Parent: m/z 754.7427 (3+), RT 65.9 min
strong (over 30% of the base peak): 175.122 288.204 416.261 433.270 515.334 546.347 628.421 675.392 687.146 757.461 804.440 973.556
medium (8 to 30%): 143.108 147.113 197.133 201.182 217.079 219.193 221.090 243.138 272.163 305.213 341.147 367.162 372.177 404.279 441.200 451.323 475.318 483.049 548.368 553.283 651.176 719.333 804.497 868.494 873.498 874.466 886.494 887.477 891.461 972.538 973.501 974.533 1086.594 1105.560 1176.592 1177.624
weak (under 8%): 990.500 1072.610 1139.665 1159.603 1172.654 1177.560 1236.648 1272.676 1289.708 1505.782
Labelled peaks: 175.12 (y1); 288.20 (y2); 305.21 (cleaved tag); 372.18 (internal LEE); 416.26 (y3); 433.27 (b1); 515.33 (y4); 546.35 (b2); 628.42 (y5); 675.39 (b3); 757.46 (y6); 804.44 (b4); 868.49 (y7-H2O); 886.49 (y7); 891.46 (b5); 972.54 (b6-H2O); 973.50 (b6-NH3); 1086.59 (y9); 1105.56 (b7); 1176.59 (b8); 1272.68 (y11); 1289.71 (b9); 1505.78 (b11)
Ranked matches: {"[iTRAQ8plex]-QLEESVDALSEELVQLR": "very high"}
Elemental formula: C90[13C]7H164N25[15N]O35; Mass error: +0.2 ppm; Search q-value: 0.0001; Taxon: Homo sapiens; Observed mass: 2261.206 Da

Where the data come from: Sample origin: Homo sapiens. Conditions of this sample: strain: Calu-3; material: cells. Proteolysis: trypsin. MS/MS acquired on TripleTOF 5600.